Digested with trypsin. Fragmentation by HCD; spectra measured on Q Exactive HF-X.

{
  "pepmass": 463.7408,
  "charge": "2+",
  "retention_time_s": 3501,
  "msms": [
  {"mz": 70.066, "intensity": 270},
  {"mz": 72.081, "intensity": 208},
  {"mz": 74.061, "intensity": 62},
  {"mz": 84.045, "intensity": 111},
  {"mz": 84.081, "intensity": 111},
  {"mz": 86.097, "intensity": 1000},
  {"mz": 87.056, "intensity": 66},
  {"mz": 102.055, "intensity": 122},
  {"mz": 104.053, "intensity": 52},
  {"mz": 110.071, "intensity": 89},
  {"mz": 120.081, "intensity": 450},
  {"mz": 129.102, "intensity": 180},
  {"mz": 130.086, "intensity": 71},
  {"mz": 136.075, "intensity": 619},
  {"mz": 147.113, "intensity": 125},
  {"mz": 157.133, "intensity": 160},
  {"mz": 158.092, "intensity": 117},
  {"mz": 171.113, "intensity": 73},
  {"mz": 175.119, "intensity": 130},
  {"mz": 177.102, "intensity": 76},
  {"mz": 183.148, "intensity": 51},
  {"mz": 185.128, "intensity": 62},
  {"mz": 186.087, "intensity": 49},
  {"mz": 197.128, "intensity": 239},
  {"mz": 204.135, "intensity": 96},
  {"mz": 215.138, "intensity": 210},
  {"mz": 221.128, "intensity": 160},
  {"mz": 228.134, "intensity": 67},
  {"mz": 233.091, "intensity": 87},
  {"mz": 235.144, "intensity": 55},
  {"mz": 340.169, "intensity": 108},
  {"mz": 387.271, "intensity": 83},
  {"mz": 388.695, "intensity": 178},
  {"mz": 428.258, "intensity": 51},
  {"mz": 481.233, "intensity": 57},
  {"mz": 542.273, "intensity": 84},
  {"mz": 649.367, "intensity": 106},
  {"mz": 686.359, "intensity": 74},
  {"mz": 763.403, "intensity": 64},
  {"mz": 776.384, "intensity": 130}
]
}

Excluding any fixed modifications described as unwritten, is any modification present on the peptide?
No modifications to list.

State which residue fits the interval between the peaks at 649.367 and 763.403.
Delta = 114.036; match: asparagine (N) (residue mass 114.043).

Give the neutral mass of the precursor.
From (m/z − 1.00728) × 2 we get 925.467 Da.

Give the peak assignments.
y1 175.119 | y3 387.271 | y5 649.367 | y6 763.403 | y1-NH3 158.092 | V immonium 72.081 | L/I immonium 86.097 | N immonium 87.056 | F immonium 120.081 | Y immonium 136.075

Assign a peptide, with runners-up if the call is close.
YNFDIVR, fairly high, 95%